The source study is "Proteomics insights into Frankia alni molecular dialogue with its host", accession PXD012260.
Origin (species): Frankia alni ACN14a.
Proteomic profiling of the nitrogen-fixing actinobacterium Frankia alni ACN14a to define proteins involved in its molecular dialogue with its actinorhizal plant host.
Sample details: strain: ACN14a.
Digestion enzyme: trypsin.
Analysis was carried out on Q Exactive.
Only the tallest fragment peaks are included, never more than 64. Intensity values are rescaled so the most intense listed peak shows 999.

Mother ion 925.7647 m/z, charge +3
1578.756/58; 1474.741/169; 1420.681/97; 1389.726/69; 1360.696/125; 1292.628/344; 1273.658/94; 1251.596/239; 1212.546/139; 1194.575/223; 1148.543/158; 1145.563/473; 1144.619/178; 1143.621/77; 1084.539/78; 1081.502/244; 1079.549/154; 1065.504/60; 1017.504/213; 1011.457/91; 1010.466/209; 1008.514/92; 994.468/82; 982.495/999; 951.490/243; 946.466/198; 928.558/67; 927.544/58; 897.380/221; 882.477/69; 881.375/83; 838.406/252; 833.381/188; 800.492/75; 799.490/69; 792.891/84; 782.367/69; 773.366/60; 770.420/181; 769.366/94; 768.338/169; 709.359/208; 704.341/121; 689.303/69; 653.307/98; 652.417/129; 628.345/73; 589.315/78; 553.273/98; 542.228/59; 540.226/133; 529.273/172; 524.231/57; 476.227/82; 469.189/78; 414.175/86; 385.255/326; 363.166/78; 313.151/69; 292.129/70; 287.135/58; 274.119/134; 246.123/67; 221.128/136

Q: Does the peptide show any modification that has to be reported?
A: Yes, the peptide has oxidation on M25 and oxidation on M26.

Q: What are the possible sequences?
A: LSGSHAGVEIGADGPSQMALEDLAM(ox)M(ox)R, probability 99%

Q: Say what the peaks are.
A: [(313.151, "PSQ internal"), (469.189, "y3"), (476.227, "y4-64"), (540.226, "y4"), (553.273, "b6"), (589.315, "y5-64"), (653.307, "y5"), (704.341, "y6-64"), (709.359, "b8"), (768.338, "y6"), (773.366, "b17-18^2"), (782.367, "b17^2"), (833.381, "y7-64"), (838.406, "b9"), (897.380, "y7"), (946.466, "y8-64"), (951.490, "b10"), (1008.514, "b11"), (1010.466, "y8"), (1017.504, "y9-64"), (1079.549, "b12"), (1081.502, "y9"), (1148.543, "y10-64"), (1194.575, "b13"), (1212.546, "y10"), (1251.596, "b14")]